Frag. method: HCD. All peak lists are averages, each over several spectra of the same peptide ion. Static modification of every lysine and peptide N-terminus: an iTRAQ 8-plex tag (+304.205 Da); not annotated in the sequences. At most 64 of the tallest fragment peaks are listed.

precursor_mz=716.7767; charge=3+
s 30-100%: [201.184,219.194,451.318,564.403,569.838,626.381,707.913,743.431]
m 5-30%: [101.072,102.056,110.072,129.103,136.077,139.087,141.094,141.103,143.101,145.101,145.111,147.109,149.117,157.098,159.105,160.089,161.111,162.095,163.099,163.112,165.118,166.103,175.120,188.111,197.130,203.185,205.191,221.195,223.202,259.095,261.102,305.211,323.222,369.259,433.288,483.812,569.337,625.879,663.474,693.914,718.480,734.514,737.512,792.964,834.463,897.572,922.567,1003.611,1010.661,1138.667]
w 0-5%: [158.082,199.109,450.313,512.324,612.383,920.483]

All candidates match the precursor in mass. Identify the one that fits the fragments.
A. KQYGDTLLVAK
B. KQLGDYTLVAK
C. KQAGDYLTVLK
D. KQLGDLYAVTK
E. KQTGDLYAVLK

(E)
Matched b and y ion counts: 6 for A, 6 for B, 8 for C, 4 for D and 17 for E.

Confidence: 99%
Fragment matches: b5²⁺ = 569.838; y1 = 451.318; b8²⁺ = 743.431; b6²⁺ = 626.381; b7²⁺ = 707.913; y2 = 564.403; imm(Y) = 136.077; b1²⁺ = 369.259; tag ion = 305.211; y4 = 734.514; y3 = 663.474; b2²⁺ = 433.288; b9²⁺ = 792.964; y5 = 897.572; b5 = 1138.667; imm(Q) = 101.072; b3²⁺ = 483.812; y6 = 1010.661; b1 = 737.512; b4²⁺ = 512.324